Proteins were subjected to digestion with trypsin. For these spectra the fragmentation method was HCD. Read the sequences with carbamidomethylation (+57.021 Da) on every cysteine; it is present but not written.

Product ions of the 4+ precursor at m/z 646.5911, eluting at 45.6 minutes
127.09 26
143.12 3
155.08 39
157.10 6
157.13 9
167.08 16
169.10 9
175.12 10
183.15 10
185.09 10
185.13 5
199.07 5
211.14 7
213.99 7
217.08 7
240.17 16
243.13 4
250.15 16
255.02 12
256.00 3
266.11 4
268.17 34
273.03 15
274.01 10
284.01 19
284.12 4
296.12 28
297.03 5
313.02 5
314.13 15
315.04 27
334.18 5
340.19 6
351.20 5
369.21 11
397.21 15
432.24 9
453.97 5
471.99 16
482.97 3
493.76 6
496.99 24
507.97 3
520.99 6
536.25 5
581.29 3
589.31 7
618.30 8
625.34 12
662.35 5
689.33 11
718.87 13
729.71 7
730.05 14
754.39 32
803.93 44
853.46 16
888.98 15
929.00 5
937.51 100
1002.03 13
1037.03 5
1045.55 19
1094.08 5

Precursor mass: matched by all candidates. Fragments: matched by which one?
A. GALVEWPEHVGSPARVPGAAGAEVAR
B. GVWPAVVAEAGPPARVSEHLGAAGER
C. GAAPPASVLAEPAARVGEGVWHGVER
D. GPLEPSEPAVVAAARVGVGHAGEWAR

Candidate D. Matches (b and y ions) = 1 for A, 3 for B, 1 for C and 19 for D.

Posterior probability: 99%
Marked peaks: {"y1 +R": 175.12, "y3 +WA": 432.24, "y5 +GE": 618.30, "y6 +A": 689.33, "y14^2": 718.87, "y15^2 +A": 754.39, "y16^2 +V": 803.93, "y17^2 +V": 853.46, "y18^2 +A": 888.98, "y19^2 +P": 937.51, "y19^3": 625.34, "y20^2 +E": 1002.03, "y21^2 +S": 1045.55, "y22^2 +P": 1094.08, "y22^3": 729.71, "b2 +GP": 155.08, "b3 +L": 268.17, "b4 +E": 397.21, "b6 +PS": 581.29, "y19-NH3^2": 929.00, "y21-NH3^2": 1037.03, "b3-H2O": 250.15, "a2": 127.09, "a3": 240.17, "a4": 369.21, "internal VG": 157.10, "internal PS-H2O": 167.08, "internal PA": 169.10, "internal PL-CO": 183.15, "internal PS": 185.09, "internal SE-H2O": 199.07, "internal PL": 211.14, "internal SE": 217.08, "internal LE": 243.13, "internal EPS-H2O": 296.12, "internal EPS": 314.13, "internal PLE": 340.19, "y22^3 13C": 730.05}